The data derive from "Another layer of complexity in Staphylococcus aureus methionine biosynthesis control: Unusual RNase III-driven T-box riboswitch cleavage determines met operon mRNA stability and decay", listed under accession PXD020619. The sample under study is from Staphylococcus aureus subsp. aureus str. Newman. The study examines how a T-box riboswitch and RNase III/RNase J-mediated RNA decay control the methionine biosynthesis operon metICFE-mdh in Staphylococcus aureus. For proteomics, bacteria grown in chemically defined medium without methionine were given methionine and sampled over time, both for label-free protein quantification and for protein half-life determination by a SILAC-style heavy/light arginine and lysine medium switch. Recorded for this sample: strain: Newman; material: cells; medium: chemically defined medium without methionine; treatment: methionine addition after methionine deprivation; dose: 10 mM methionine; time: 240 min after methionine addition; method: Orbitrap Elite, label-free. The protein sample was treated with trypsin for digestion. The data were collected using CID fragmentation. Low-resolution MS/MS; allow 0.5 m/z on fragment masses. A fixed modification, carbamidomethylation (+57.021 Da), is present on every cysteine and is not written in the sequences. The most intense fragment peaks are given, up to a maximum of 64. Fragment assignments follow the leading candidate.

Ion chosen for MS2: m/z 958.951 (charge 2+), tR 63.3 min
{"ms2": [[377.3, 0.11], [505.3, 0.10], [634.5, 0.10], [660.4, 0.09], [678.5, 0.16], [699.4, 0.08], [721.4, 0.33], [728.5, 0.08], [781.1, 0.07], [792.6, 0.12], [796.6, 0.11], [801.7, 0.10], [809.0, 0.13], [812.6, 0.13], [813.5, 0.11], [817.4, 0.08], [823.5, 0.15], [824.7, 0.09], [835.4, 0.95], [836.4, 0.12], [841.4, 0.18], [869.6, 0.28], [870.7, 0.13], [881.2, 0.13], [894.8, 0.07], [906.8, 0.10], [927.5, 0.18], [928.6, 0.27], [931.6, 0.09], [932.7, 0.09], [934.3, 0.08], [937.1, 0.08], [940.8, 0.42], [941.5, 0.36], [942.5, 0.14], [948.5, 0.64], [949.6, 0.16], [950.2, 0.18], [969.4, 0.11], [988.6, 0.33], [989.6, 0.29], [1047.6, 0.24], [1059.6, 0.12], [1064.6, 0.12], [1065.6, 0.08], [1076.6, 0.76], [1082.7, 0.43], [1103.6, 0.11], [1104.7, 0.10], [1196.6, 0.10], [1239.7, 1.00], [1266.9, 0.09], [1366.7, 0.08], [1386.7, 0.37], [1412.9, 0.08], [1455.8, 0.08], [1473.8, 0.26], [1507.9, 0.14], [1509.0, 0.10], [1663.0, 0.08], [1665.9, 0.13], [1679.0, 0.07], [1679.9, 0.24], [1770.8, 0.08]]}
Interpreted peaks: 377.3 = y_3, 505.3 = y_4, 634.5 = y_5, 721.4 = y_6, 835.4 = y_7, 948.5 = y_8, 1076.6 = y_9, 1239.7 = y_10, 1386.7 = y_11, 1473.8 = y_12, 801.7 = y_13++, 678.5 = b_6, 841.4 = b_7, 969.4 = b_8, 1082.7 = b_9, 1196.6 = b_10, 1770.8 = b_15, 817.4 = y_7-H2O, 1059.6 = y_9-NH3, 1455.8 = y_12-H2O, 728.5 = y_12-H2O++, 792.6 = y_13-H2O++, 660.4 = b_6-H2O, 823.5 = b_7-H2O, 1064.6 = b_9-H2O, 941.5 = a_8, 950.2 = precursor-H2O++, 824.7 = b_7-H2O 13C, 836.4 = y_7 13C, 949.6 = y_8 13C
Top hit: ISDQSFYQINSEQTEK (99%)
Modifications: none | Elemental formula: C82H125N21O32 | Calculated mass: 1915.8800 Da | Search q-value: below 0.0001 | Source protein: Uncharacterized RNA methyltransferase SAV1897 (SAV1897, Q99SY9) | Observed mass: 1915.887 Da